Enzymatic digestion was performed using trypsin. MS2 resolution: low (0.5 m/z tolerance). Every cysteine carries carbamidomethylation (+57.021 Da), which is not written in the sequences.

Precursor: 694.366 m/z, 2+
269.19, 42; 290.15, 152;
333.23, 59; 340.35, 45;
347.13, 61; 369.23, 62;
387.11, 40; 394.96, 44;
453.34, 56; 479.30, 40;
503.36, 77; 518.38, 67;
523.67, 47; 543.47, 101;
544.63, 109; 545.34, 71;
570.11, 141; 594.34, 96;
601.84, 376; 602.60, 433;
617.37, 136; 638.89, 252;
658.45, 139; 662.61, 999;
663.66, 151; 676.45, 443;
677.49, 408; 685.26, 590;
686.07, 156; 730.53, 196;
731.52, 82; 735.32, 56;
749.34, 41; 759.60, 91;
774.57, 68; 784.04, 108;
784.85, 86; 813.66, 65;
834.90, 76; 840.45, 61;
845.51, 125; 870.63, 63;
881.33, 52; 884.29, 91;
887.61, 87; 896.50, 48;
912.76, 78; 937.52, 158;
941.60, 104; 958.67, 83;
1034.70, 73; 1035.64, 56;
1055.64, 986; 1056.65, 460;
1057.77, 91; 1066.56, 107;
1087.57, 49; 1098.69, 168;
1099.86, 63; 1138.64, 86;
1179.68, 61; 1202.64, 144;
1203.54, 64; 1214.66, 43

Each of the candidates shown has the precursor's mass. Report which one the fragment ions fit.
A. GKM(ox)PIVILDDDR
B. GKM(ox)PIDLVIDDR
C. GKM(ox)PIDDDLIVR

GKM(ox)PIDLVIDDR, choice B.

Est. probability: 0.99
Peak labels: y2 (290.15), b3 (333.23), y4 (518.38), b5 (543.47), y10^2 (601.84), y5 (617.37), b6 (658.45), precursor-H2O^2 (685.26), y6 (730.53), y6 iso1 (731.52), y7 (845.51), b8 (870.63), y8-NH3 (941.60), y8 (958.67), y9 (1055.64), y9 iso1 (1056.65), b10 (1098.69), b10 iso1 (1099.86), y10 (1202.64), y10 iso1 (1203.54)